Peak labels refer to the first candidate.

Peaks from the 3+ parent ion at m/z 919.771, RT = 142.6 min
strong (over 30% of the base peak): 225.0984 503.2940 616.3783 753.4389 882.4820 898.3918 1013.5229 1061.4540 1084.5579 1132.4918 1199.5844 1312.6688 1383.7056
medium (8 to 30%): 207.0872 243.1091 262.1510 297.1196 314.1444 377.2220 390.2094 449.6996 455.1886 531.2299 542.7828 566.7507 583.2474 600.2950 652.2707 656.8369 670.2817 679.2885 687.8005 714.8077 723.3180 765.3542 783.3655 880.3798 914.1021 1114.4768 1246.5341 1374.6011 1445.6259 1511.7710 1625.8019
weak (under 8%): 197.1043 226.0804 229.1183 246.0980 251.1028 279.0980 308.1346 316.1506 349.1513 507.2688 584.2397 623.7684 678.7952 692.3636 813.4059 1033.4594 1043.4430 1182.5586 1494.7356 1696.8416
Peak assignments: {"y2 +SR": 262.1510, "y3 +Q": 390.2094, "y4 +L": 503.2940, "y5 +I": 616.3783, "y6 +H": 753.4389, "y6^2": 377.2220, "y7 +E": 882.4820, "y8 +M": 1013.5229, "y8^2": 507.2688, "y9 +A": 1084.5579, "y9^2": 542.7828, "y10 +D": 1199.5844, "y10^2": 600.2950, "y11 +I": 1312.6688, "y11^2": 656.8369, "y12 +A": 1383.7056, "y13 +Q": 1511.7710, "y14 +N": 1625.8019, "y14^2": 813.4059, "y15 +A": 1696.8416, "b2 +HS": 225.0984, "b4 +TE": 455.1886, "b5 +Q": 583.2474, "b6 +S": 670.2817, "b7 +L": 783.3655, "b8 +D": 898.3918, "b8^2": 449.6996, "b9 +Y": 1061.4540, "b9^2": 531.2299, "b10 +A": 1132.4918, "b10^2": 566.7507, "b11 +N": 1246.5341, "b11^2": 623.7684, "b12 +Q": 1374.6011, "b12^2": 687.8005, "b13 +A": 1445.6259, "b13^2": 723.3180, "y10-17": 1182.5586, "y13-17": 1494.7356, "b2-18": 207.0872, "b3-18": 308.1346, "b6-18": 652.2707, "b7-18": 765.3542, "b8-18": 880.3798, "b9-18": 1043.4430, "b10-18": 1114.4768, "b12-18^2": 678.7952, "b12-17^2": 679.2885, "b13-17^2": 714.8077, "a2": 197.1043, "a9": 1033.4594, "int LD": 229.1183, "int NQ": 243.1091, "int DY-28": 251.1028, "int DY": 279.0980, "int ANQ": 314.1444, "int SLD": 316.1506, "int YAN": 349.1513}
Match: HSTEQSLDYANQAIDAMEHILQSR
Confidence in the match: 0.99
Next best: none in contention
Molecular formula: C115H181N35O42S | Cleavages seen: 20 of 23 | Protein match: Aminopeptidase-like protein AC3.5 (AC3.5, Q17405) | Position in protein: 419-442 | Organism: Caenorhabditis elegans | Observed mass: 2756.291 Da | Order taken from the database: H1-S2, T3-E4, S23-R24

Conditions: Species in the dataset: Caenorhabditis elegans and Homo sapiens. The protease used was trypsin. Instrument = Q Exactive HF; fragmentation = HCD.